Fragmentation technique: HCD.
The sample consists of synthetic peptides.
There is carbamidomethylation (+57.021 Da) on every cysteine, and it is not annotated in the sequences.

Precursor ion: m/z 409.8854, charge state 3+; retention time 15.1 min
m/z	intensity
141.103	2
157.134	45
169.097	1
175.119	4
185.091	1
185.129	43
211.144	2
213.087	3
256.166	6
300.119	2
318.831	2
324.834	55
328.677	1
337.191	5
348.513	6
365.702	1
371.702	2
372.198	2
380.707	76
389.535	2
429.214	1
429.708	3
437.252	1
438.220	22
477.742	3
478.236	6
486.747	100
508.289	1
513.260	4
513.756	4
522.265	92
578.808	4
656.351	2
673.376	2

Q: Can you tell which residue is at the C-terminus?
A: R (arginine).

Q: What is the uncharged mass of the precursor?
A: Taking the proton mass 1.00728 off the m/z and then multiplying by 3 gives 1226.634 Da.

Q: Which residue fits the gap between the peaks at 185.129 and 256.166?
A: That is a gap of 71.037, so it matches alanine (A) (residue mass 71.037).

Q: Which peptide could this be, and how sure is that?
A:
1) ALAPDSPSASRR 99%

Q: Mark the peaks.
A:
  141.103 internal AP-28
  157.134 a2
  169.097 internal AP
  175.119 y1
  185.091 internal SP
  185.129 b2
  213.087 internal PD
  256.166 b3
  300.119 internal PDS
  324.834 y9^3
  328.677 y6-17^2
  337.191 y6^2
  348.513 y10^3
  371.702 y7-18^2
  372.198 y7-17^2
  380.707 y7^2
  429.214 y8-18^2
  429.708 y8-17^2
  438.220 y8^2
  477.742 y9-18^2
  478.236 y9-17^2
  486.747 y9^2
  513.260 y10-18^2
  513.756 y10-17^2
  522.265 y10^2
  578.808 y11^2
  656.351 y6-17
  673.376 y6